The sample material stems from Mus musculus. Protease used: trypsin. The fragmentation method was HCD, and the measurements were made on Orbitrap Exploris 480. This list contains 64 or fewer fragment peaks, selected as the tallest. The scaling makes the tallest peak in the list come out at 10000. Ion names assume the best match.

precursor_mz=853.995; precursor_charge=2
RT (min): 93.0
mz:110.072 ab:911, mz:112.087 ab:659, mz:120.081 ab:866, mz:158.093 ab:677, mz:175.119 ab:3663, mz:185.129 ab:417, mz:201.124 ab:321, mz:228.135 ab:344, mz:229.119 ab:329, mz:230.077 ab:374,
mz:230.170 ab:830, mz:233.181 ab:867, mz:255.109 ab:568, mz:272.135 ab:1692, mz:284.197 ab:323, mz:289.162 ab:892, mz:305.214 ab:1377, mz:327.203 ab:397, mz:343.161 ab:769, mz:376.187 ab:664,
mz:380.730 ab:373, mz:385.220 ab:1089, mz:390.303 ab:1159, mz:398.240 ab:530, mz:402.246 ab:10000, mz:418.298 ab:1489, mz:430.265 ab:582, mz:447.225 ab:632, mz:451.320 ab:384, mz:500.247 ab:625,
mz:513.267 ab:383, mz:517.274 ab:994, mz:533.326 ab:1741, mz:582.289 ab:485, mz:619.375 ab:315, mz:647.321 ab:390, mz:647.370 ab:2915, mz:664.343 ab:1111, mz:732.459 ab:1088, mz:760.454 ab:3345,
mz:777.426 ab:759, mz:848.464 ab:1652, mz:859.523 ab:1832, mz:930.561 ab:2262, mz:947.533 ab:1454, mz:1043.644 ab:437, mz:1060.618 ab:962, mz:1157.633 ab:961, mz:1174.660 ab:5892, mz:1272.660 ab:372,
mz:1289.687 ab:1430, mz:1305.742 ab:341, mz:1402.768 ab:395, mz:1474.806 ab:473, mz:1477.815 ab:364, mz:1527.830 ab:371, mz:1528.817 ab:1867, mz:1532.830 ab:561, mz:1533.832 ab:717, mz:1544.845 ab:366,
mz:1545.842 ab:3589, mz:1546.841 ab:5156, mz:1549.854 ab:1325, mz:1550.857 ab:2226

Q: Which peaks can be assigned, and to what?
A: 175.119 y1 +R, 289.162 y2 +N, 402.246 y3 +I, 517.274 y4 +D, 664.343 y5 +F, 777.426 y6 +I, 848.464 y7 +A, 947.533 y8 +V, 1060.618 y9 +L, 1174.660 y10 +N, 1289.687 y11 +D, 418.298 b1 +(tmtpro)-L, 533.326 b2 +D, 647.370 b3 +N, 760.454 b4 +L, 859.523 b5 +V, 930.561 b6 +A, 1043.644 b7 +I, 1305.742 b9 +FD, 158.093 y1-NH3, 272.135 y2-NH3, 385.220 y3-NH3, 500.247 y4-NH3, 647.321 y5-NH3, 1157.633 y10-NH3, 1272.660 y11-NH3, 390.303 a1, 619.375 a3, 732.459 a4, 185.129 internal AI, 201.124 internal DI-CO, 228.135 internal NL, 229.119 internal DI, 230.077 internal DN, 284.197 internal LVA, 327.203 internal NLV, 343.161 internal DNL, 376.187 internal IFD, 398.240 internal NLVA, 447.225 internal AIFD, 112.087 R-NH3 immonium, 120.081 F immonium, 305.214 cleaved tag

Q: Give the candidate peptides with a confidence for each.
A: {"(tmtpro)-LDNLVAIFDINR": "99%"}